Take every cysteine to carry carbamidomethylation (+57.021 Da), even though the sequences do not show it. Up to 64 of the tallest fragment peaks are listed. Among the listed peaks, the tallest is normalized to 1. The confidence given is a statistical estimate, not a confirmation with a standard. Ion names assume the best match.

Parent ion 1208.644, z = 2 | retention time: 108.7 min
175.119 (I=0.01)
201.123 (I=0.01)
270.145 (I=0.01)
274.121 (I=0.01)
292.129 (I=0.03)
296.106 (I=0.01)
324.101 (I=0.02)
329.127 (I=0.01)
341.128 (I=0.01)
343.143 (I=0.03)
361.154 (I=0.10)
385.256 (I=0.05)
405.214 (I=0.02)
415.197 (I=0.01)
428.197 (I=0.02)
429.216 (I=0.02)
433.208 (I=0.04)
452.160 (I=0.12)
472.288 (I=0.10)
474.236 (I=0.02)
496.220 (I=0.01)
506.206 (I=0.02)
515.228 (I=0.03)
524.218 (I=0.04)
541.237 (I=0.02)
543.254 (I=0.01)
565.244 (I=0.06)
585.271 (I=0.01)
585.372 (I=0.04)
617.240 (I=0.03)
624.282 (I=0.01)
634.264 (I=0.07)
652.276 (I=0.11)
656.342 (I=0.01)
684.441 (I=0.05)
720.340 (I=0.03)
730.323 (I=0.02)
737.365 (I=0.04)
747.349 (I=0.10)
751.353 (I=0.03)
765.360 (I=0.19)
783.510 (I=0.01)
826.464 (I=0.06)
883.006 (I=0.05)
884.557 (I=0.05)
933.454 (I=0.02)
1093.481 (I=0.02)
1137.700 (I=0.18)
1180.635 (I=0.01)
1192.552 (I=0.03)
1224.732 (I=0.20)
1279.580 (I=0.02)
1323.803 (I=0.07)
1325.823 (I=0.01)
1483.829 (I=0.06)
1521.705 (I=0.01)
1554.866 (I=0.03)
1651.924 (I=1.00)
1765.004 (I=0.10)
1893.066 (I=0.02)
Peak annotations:
- y1 +R, 175.12
- y3 +PL, 385.26
- y4 +S, 472.29
- y5 +I, 585.37
- y6 +V, 684.44
- y7 +V, 783.51
- y8 +T, 884.56
- y11 +PGV, 1137.70
- y12 +S, 1224.73
- y13 +V, 1323.80
- y14 +C, 1483.83
- y15 +A, 1554.87
- y16 +P, 1651.92
- y16^2, 826.46
- y17 +L, 1765.00
- y17^2, 883.01
- y18 +Q, 1893.07
- b2 +SL, 201.12
- b3 +C, 361.15
- b4 +Y, 524.22
- b5 +Q, 652.28
- b6 +L, 765.36
- b8 +PA, 933.45
- b9 +C, 1093.48
- b10 +V, 1192.55
- b11 +S, 1279.58
- b3-18, 343.14
- b4-18, 506.21
- b5-18, 634.26
- b6-18, 747.35
- a4, 496.22
- a5, 624.28
- a6, 737.37
- internal-LC, 274.12
- internal-YQ, 292.13
- internal-CY-28, 296.11
- internal-CY, 324.10
- internal-PAC, 329.13
- internal-YQL, 405.21
- internal-PACV, 428.20
- internal-CYQ, 452.16
- internal-PACVS, 515.23
- internal-LCYQ, 565.24
Suggested sequence: SLCYQLPACVSPGVTVVISPLR
How sure: 0.99
Alternative assignments: none found
Backbone bonds with an ion: 17 of 21 | From protein: RecQ-like DNA helicase BLM (BLM, P54132) | Location: 696-717 | Taxon: Homo sapiens | Order taken from the database: S1-L2, P12-V14, P20-L21

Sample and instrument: The material is from Homo sapiens. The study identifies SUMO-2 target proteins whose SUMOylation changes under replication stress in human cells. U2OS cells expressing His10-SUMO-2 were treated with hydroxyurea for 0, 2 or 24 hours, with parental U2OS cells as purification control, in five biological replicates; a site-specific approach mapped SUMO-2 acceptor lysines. The sample: strain: U2OS; treatment: hydroxyurea; time: 24 h; extract: His10-SUMO-2 conjugate purification (denaturing). Digestion was done with trypsin. These are HCD spectra.